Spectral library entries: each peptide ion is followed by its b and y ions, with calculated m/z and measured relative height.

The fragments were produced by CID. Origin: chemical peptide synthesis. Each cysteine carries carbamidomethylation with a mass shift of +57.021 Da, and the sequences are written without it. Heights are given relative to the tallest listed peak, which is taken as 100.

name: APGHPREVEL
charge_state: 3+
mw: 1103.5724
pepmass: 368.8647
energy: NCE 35
mz_array: [487.246,517.275,468.749,132.102,422.725,460.230,742.409,169.097,360.213,182.092,440.238,489.255,261.145,363.178,308.669,373.191,323.182,371.708,226.119,230.619,616.331,879.468,645.357,844.442,745.374]
intensity_array: [100.00,49.27,16.69,6.94,5.95,1.99,1.22,1.14,0.66,0.59,0.57,0.39,0.38,0.33,0.33,0.32,0.14,0.12,0.10,0.07,0.04,0.02,0.02,0.02,0.01]
assignment: ["b9^2","y9^2","y8^2","y1","b8^2","b5","y6","b2","y3","b4^2","y7^2","y4","y2","b4","b6^2","b7^2","y5^2","y6^2","b3","b5^2","b6","y7","y5","b8","b7"]

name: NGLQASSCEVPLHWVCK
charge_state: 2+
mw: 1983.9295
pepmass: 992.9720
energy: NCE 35
mz_array: [939.487,1501.693,1046.457,592.291,729.350,842.434,1393.653,1572.730,1038.555,1414.661,850.898,1327.629,947.389,1678.801,907.440,1579.732,935.951,406.212,1167.598,307.143,786.869,1256.594,664.318,484.251,1700.788,751.350,571.283,658.315,285.156,790.370,413.214,818.346,1143.510,584.303,1838.831,697.330,707.834,1813.872]
intensity_array: [100.00,16.41,14.89,14.84,14.29,14.04,13.20,12.32,11.90,11.24,10.21,10.03,9.97,8.06,7.63,7.63,6.63,6.56,5.49,3.96,3.74,3.39,3.28,2.73,2.40,2.18,2.10,1.98,1.95,1.44,1.21,1.11,0.64,0.53,0.38,0.37,0.26,0.05]
assignment: ["y7","y12","b10","y4","y5","y6","b13","y13","y8","y11","y14^2","y10","b9","b15","y15^2","b14","y16^2","y3","y9","y2","y13^2","b12","y10^2","b5","y14","y12^2","b6","b7","b3","b14^2","b4","b8","b11","y9^2","b16","b13^2","y11^2","y15"]

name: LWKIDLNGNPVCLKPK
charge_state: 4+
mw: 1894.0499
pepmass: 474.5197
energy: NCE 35
mz_array: [645.375,527.788,532.636,421.252,625.848,563.805,506.784,300.171,576.314,620.348,734.403,485.345,323.191,244.166,442.255,583.655,376.206,385.234,428.266,677.861,656.377,372.261,452.243,769.461,841.496,1054.568,328.692,281.170,551.304,319.185,744.444,541.350,243.176,940.525,762.406,271.178,883.504,338.192,147.113,478.273,826.453,891.490,470.766,955.539,1250.689,1523.804,1012.561]
intensity_array: [100.00,83.89,63.23,29.61,22.19,18.84,16.89,15.22,14.56,10.86,10.78,9.31,8.16,7.24,6.08,6.01,5.77,4.93,4.62,4.49,4.40,4.38,4.29,3.94,3.51,3.36,3.12,2.55,2.17,2.14,2.03,1.41,1.35,1.34,1.22,1.20,0.85,0.75,0.73,0.50,0.27,0.12,0.11,0.09,0.07,0.03,0.02]
assignment: ["y5","b9^2","y14^3","y7^2","b11^2","y10^2","y9^2","b2","b10^2","y11^2","y13^2","y4","y5^2","y2","b7^2","b15^3","y10^3","b6^2","b3","y12^2","b5","y3","y12^3","b6","y7","b9","b5^2","y7^3","b14^3","y8^3","y6","b4","y4^2","b8","b13^2","b4^2","b7","y9^3","y1","y8^2","b14^2","y15^2","b8^2","y8","b11","b13","y9"]

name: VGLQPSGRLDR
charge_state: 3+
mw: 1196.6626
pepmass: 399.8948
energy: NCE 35
mz_array: [549.804,521.294,464.752,175.119,270.181,512.283,157.097,308.680,352.196,495.293,559.331,616.353,582.325,800.437,290.146,280.169,403.230,202.119,703.385,639.346,908.531]
intensity_array: [100.00,81.25,37.84,16.27,10.39,8.44,7.41,2.82,2.14,1.98,0.86,0.39,0.29,0.28,0.25,0.21,0.18,0.14,0.13,0.03,0.02]
assignment: ["y10^2","y9^2","y8^2","y1","b3","b10^2","b2","y5^2","y6^2","b5","y4","y5","b6","y7","y2","y4^2","y3","y3^2","y6","b7","b9"]

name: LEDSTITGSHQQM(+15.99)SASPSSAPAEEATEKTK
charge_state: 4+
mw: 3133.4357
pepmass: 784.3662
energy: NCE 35
mz_array: [826.047,863.741,723.360,926.435,766.876,1103.558,845.910,773.357,1007.791,744.346,919.428,552.283,802.394,659.325,358.161,546.241,243.134,631.317,760.372,983.457,511.586,445.193,698.660,606.346,655.974,1445.712,587.801,1174.595,677.383,935.468,1169.543,937.415,649.305,1006.505,376.255,1041.485,806.425,482.575,1238.566,1446.662,801.857,904.426,1261.627,1188.043,1016.450,817.394,674.833,505.298,1297.602,1159.532,1532.744,893.899,963.101,503.756,1116.016,535.265,564.276,521.246,980.931,1348.659,248.160,585.275,1165.016,1602.706,368.524,1689.738,468.238,450.225,1690.813,269.480,1603.781,392.203,339.195,1265.056,1444.637,1444.149,1960.855,336.173,226.466]
intensity_array: [100.00,54.98,30.37,20.83,19.38,11.85,11.83,10.68,10.68,9.97,9.33,8.65,6.79,6.19,4.65,3.84,3.75,3.03,2.84,2.74,2.16,2.12,2.06,1.80,1.80,1.69,1.68,1.65,1.60,1.49,1.35,1.33,1.31,1.31,1.30,1.29,1.28,1.26,1.25,1.16,1.10,0.98,0.94,0.90,0.90,0.85,0.84,0.71,0.64,0.62,0.61,0.60,0.60,0.56,0.56,0.42,0.42,0.40,0.39,0.34,0.33,0.25,0.23,0.23,0.20,0.19,0.17,0.14,0.13,0.13,0.11,0.10,0.09,0.09,0.09,0.08,0.07,0.04,0.03]
assignment: ["y24^3","y25^3","y14^2","y27^3","y15^2","y10","y17^2","y22^3","y29^3","y21^3","y18^2","y10^2","y16^2","b6","b3","b5","b2","y12^2","b7","y19^2","y15^3","b4","y20^3","y5","y19^3","y14","y11^2","y11","y6","y8","b11","b18^2","b12^2","y9","y3","b10","y7","y14^3","y24^2","y28^2","b15^2","b9","y12","y23^2","b20^2","b8","y13^2","y4","b12","y22^2","y15","b17^2","b28^3","y9^2","y21^2","y16^3","y17^3","b10^2","b19^2","y13","y2","b11^2","b23^2","b15","y10^3","b16","y8^2","y13^3","y17","y7^3","y16","y11^3","y6^2","b25^2","b13","b28^2","b19","y9^3","y6^3"]

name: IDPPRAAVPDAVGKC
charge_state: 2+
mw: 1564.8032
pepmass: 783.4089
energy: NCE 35
mz_array: [669.353,746.350,820.468,534.270,1032.547,1202.653,364.165,694.388,1259.674,721.399,1103.584,516.777,845.419,463.233,307.143,620.827,572.301,1387.769,552.296,726.867,601.830,630.341,916.456,650.362,987.493,649.297,579.325,1337.699,1240.647,494.250,917.520,423.213,423.224,1143.594,459.264,410.737,326.171]
intensity_array: [100.00,3.78,2.27,2.24,1.67,1.61,1.15,0.84,0.60,0.49,0.43,0.39,0.35,0.33,0.32,0.30,0.29,0.28,0.28,0.27,0.26,0.21,0.19,0.18,0.17,0.13,0.12,0.11,0.10,0.09,0.07,0.04,0.04,0.04,0.03,0.02,0.01]
assignment: ["y13^2","y7","b8","y5","b10","b12","y3","b14^2","b13","b7","b11","b10^2","y8","y4","y2","y12^2","y11^2","b14","b11^2","y14^2","b12^2","b13^2","y9","b6","y10","y6","b5","y13","y12","y10^2","b9","y8^2","b4","y11","b9^2","b8^2","b3"]

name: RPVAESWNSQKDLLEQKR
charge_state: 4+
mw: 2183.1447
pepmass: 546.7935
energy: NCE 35
mz_array: [699.842,642.328,622.852,679.873,640.341,514.251,393.745,560.315,676.688,673.399,756.384,431.272,553.309,424.267,644.338,515.306,175.119,826.421,470.735,816.429,611.315,451.259,772.913,587.636,812.926,453.584,413.714,415.570,579.336,337.203,353.230,786.483,187.443,877.447,585.300,916.469,254.161,428.555,320.674,901.510,303.214,578.281,216.140,940.464,880.950,941.476,301.175,1155.554,225.138,542.286,277.158,1029.605,966.003,1027.496,1014.529,1005.524,1244.696,1283.649,1157.664,177.118]
intensity_array: [100.00,81.64,76.95,76.95,71.19,54.25,51.42,45.92,43.48,38.55,33.67,33.59,31.54,25.02,24.62,24.10,23.74,19.51,19.49,19.32,18.99,17.19,16.48,16.00,15.37,15.09,14.27,13.68,12.41,11.96,10.33,9.99,9.74,9.69,8.93,8.22,8.01,7.98,7.94,7.57,6.90,6.51,5.45,5.10,5.05,4.78,4.58,3.39,3.10,3.02,1.70,1.65,1.54,1.51,0.32,0.31,0.28,0.25,0.18,0.17]
assignment: ["b12^2","b11^2","y10^2","y11^2","b6","b9^2","y6^2","y4","y17^3","y5","b13^2","y3","b5","b4","y16^3","y8^2","y1","b7","b8^2","y13^2","y15^3","y7^2","y12^2","y14^3","b14^2","y11^3","b7^2","y10^3","y9^2","y5^2","b3","y6","y4^3","b15^2","b15^3","y15^2","b2","b11^3","b6^2","y7","y2","b10^2","y3^2","b8","y14^2","b16^2","y7^3","b10","y5^3","b14^3","b5^2","y8","y16^2","b9","y17^2","b17^2","y10","b11","y9","b3^2"]

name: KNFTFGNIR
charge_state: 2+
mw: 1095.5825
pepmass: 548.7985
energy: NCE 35
mz_array: [968.495,854.452,707.383,606.336,459.267,243.145,491.261,390.214,638.330,427.730,922.478,484.751,402.246,175.119,288.203,809.394,695.351,348.179,405.201,354.195,303.672,246.134,319.668,230.137]
intensity_array: [100.00,56.59,48.90,32.03,24.67,6.77,6.68,5.62,5.36,5.34,5.12,4.74,4.13,3.92,1.90,1.73,1.64,1.26,0.99,0.80,0.67,0.60,0.28,0.23]
assignment: ["y8","y7","y6","y5","y4","b2","b4","b3","b5","y7^2","b8","y8^2","y3","y1","y2","b7","b6","b6^2","b7^2","y6^2","y5^2","b4^2","b5^2","y4^2"]

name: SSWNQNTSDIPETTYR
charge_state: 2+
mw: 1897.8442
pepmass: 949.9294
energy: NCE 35
mz_array: [766.373,1133.486,1081.516,879.457,862.897,1020.402,1296.607,1182.564,994.484,540.278,769.858,439.230,603.252,1359.581,818.343,1424.665,1460.629,717.295,1538.708,1724.740,1724.787,906.413,669.320,905.375,338.182,1561.677,541.262,475.194,1230.539,712.836,361.151]
intensity_array: [100.00,31.45,9.57,8.12,7.17,5.65,5.40,4.88,4.24,3.73,2.82,2.68,2.37,2.24,2.22,1.99,1.91,1.49,1.15,1.12,1.12,0.97,0.92,0.89,0.85,0.77,0.73,0.69,0.46,0.38,0.03]
assignment: ["y6","b10","y9","y7","y14^2","b9","y11","y10","y8","y4","y13^2","y3","b5","b12","b7","y12","b13","b6","y13","b15","y14","y15^2","y5","b8","y2","b14","y9^2","b4","b11","y12^2","b3"]

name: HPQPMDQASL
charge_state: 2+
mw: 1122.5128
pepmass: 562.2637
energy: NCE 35
mz_array: [496.716,905.393,453.200,219.134,761.350,834.356,418.230,706.298,533.257,992.425,363.178,235.119,290.171,417.682,889.408,591.271,664.297,460.230,986.461,296.139]
intensity_array: [100.00,22.66,17.13,12.57,6.02,5.19,4.46,4.30,3.82,3.77,3.12,3.08,1.99,1.89,1.73,1.31,0.40,0.24,0.22,0.14]
assignment: ["b9^2","b8","b8^2","y2","y7","b7","y4","b6","y5","b9","b3","b2","y3","b7^2","y8","b5","y6","b4","y9","b5^2"]

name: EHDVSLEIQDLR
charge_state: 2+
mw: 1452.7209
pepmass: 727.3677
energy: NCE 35
mz_array: [973.531,1187.627,773.415,886.499,644.373,288.203,531.289,1072.600,1166.532,481.204,382.136,810.363,403.230,923.447,267.109,681.320,568.236,1051.505,1279.616,640.312,594.317,526.256,487.269,443.753,341.164,387.211]
intensity_array: [100.00,40.87,38.72,31.13,29.71,29.13,22.05,21.15,19.19,12.65,10.78,10.00,9.09,8.84,8.69,7.60,4.38,3.99,2.59,0.38,0.27,0.22,0.14,0.10,0.06,0.06]
assignment: ["y8","y10","y6","y7","y5","y2","y4","y9","b10","b4","b3","b7","y3","b8","b2","b6","b5","b9","b11","b11^2","y10^2","b9^2","y8^2","y7^2","b6^2","y6^2"]

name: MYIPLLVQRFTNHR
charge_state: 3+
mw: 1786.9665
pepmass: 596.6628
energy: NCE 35
mz_array: [690.897,747.439,295.111,828.970,408.195,731.416,830.438,830.484,585.828,529.286,479.752,505.248,557.826,642.370,527.268,426.221,807.435,618.332,681.884,674.337,175.119,631.360,312.178,958.497,958.543,264.138,1170.649,1057.565]
intensity_array: [100.00,32.79,16.10,13.53,9.05,8.85,3.27,3.27,3.26,2.91,2.40,2.11,2.01,1.60,1.50,1.48,1.45,1.39,1.15,0.85,0.64,0.54,0.44,0.37,0.37,0.33,0.15,0.03]
assignment: ["y11^2","y12^2","b2","y13^2","b3","b6","y6","b7","y9^2","y8^2","y7^2","b4","b9^2","y10^2","y4","y3","b13^2","b5","b11^2","y5","y1","b10^2","y2","y7","b8","y4^2","y9","y8"]

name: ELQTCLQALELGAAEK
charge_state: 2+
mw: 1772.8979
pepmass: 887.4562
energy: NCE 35
mz_array: [901.499,1029.557,717.378,1142.642,830.462,588.335,1403.720,475.251,766.393,1302.672,1057.535,1186.577,1299.661,873.413,1427.720,745.355,944.451,347.193,702.364,632.271,822.935,418.230,1356.683,1498.757,1627.800,371.193,1531.778,472.240,651.840,276.155,451.253,515.282,1644.863]
intensity_array: [100.00,96.39,88.87,64.50,64.45,63.87,54.44,45.48,44.75,39.36,34.74,30.27,26.17,21.22,19.06,17.55,17.54,17.46,14.10,13.01,11.55,11.11,10.56,7.75,7.01,5.72,3.69,3.52,2.80,2.50,1.24,0.39,0.18]
assignment: ["y9","y10","y7","y11","y8","y6","y13","y5","y14^2","y12","b9","b10","b11","b7","b13","b6","b8","y3","y13^2","b5","y15^2","y4","b12","b14","b15","b3","y14","b4","y12^2","y2","y9^2","y10^2","y15"]